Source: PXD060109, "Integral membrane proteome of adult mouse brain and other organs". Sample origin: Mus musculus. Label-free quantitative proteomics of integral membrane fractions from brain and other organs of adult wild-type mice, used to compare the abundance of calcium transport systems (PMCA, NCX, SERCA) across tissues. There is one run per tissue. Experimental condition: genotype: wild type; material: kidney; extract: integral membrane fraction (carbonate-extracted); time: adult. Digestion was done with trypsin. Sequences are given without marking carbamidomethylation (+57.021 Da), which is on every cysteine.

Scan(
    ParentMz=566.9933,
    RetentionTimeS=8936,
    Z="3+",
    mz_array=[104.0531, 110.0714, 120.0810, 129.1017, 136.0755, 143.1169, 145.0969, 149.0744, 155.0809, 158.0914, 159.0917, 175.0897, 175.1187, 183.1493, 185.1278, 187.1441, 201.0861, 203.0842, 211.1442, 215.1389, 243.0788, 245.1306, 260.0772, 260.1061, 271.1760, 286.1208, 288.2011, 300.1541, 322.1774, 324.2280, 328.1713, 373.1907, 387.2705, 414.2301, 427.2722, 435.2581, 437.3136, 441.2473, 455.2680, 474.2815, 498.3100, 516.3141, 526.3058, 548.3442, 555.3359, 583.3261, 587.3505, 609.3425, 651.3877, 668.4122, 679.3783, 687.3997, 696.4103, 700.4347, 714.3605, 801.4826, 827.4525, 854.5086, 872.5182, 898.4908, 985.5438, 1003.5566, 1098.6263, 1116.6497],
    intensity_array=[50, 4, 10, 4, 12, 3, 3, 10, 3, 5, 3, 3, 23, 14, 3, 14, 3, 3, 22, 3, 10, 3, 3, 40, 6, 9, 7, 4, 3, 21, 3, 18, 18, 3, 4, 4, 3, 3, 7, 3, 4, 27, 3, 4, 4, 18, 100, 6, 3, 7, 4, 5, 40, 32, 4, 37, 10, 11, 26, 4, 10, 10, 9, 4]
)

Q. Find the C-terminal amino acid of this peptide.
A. Arginine, R.

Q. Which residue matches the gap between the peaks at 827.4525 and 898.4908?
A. That is a gap of 71.0383, so it matches alanine (A) (residue mass 71.0371).

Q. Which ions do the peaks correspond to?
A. [(175.12, "y1"), (288.20, "y2"), (387.27, "y3"), (516.31, "y4"), (587.35, "y5"), (700.43, "y6"), (801.48, "y7"), (872.52, "y8"), (1003.56, "y9"), (1116.65, "y10"), (260.11, "b2"), (373.19, "b3"), (583.33, "b5"), (696.41, "b6"), (827.45, "b7"), (898.49, "b8"), (158.09, "y1-17"), (271.18, "y2-17"), (854.51, "y8-18"), (985.54, "y9-18"), (1098.63, "y10-18"), (243.08, "b2-17"), (679.38, "b6-17"), (555.34, "a5"), (668.41, "a6"), (175.09, "internal-MA-28"), (183.15, "internal-LP-28"), (185.13, "internal-IA"), (187.14, "internal-TI-28"), (201.09, "internal-AE"), (203.08, "internal-MA"), (211.14, "internal-LP"), (215.14, "internal-TI"), (245.13, "internal-LM"), (300.15, "internal-AEV"), (324.23, "internal-LPL"), (437.31, "internal-LPLL"), (455.27, "internal-PLLM"), (526.31, "internal-PLLMA"), (104.05, "Imm-M")]

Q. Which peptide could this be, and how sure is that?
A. MQLPLLMATIAEVLR
Chance of being right: 99%
Alternatives: nothing close

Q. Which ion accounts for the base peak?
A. The peak at m/z 587.3505 is y5: the last 5 residues (AEVLR), charge 1+.